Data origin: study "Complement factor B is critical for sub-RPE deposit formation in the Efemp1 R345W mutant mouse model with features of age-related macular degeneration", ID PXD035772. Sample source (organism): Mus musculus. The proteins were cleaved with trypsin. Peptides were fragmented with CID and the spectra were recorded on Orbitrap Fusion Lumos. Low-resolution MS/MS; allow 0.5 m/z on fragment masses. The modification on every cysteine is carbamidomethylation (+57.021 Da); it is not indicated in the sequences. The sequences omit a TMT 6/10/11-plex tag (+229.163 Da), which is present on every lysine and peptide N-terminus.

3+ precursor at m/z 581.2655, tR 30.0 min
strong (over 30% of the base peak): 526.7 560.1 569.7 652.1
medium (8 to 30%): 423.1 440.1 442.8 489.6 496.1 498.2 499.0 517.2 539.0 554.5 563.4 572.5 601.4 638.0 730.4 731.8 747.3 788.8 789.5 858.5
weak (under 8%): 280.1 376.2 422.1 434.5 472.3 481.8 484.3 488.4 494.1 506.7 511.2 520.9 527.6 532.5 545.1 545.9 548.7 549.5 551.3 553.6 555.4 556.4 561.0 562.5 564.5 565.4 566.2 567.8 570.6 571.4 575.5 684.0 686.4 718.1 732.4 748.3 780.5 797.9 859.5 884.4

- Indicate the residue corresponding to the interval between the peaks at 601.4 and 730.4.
  The match is glutamate (E): gap 129.0, residue mass 129.0.

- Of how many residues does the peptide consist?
  Length: 12 residues.

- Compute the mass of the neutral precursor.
  1740.775 Da; that is (m/z − 1.00728) times 3.

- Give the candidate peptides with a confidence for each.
  ELEEQHGIHCNM(+15.99) (secure, 99%)

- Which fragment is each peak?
  280.1 y2, 422.1 y3-H2O, 423.1 y3-NH3, 440.1 y3, 442.8 y7 2+, 472.3 b2, 498.2 b6 2+ or y8-NH3 2+, 506.7 y8 2+, 526.7 b7 2+, 571.4 y9 2+, 601.4 b3, 652.1 b9 2+, 730.4 b4, 731.8 b10 2+, 747.3 y6, 748.3 y6 iso1, 788.8 b11 2+, 858.5 b5, 859.5 b5 iso1, 884.4 y7

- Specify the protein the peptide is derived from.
  Transaldolase (Taldo1, Q93092), residues 155 to 166.

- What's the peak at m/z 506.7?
  m/z 506.7: y8 2+, the last 8 residues (QHGIHCNM), charge 2+.